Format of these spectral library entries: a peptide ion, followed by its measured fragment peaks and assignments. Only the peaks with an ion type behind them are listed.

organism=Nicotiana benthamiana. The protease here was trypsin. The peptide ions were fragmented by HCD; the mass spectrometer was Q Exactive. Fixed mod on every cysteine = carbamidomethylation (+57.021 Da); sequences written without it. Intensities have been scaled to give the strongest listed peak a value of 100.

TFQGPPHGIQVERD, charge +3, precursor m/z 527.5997
155.0812 / 12 (internal GP), 186.0875 / 4 (internal QG), 221.1282 / 100 (a2), 242.1496 / 20 (internal IQ), 249.1230 / 13 (b2),
276.1339 / 3 (internal FQ), 283.1401 / 3 (internal QGP), 290.1450 / 5 (y2), 341.2173 / 6 (internal IQV), 389.1931 / 4 (internal GPPH),
419.1874 / 5 (y3), 477.2425 / 13 (y8²⁺), 513.2805 / 3 (internal QVER), 518.2565 / 8 (y4), 525.7679 / 8 (y9²⁺),
574.2965 / 41 (y10²⁺), 602.8064 / 34 (y11²⁺), 629.2905 / 3 (y5-NH3), 646.3154 / 12 (y5), 657.8304 / 22 (y12-H2O²⁺),
658.3239 / 66 (y12-NH3²⁺), 666.8357 / 4 (y12²⁺), 715.3730 / 28 (b13-H2O²⁺), 759.3994 / 7 (y6), 816.4199 / 36 (y7),
953.4799 / 15 (y8), 1050.5323 / 36 (y9), 1147.5864 / 3 (y10)
Estimated confidence: firm

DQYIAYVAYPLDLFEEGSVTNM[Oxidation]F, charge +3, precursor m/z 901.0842
216.0972 / 16 (a2), 227.0670 / 12 (b2-NH3), 244.0924 / 100 (b2), 249.1234 / 21 (y2-CH4SO), 313.1197 / 43 (y2),
326.1701 / 41 (internal PLD), 334.1754 / 16 (internal AYV), 363.1322 / 12 (internal TNM[Oxidation]), 405.2124 / 12 (internal QYI), 407.1559 / 72 (b3),
427.1663 / 20 (y3), 439.2552 / 14 (internal PLDL), 489.2358 / 10 (internal YPLD), 520.2422 / 23 (b4), 528.2158 / 20 (y4),
591.2792 / 19 (b5), 715.3663 / 15 (internal PLDLFE), 754.3420 / 28 (b6), 853.4059 / 16 (b7), 924.4518 / 23 (b8),
1087.5138 / 22 (b9)
Estimated confidence: firm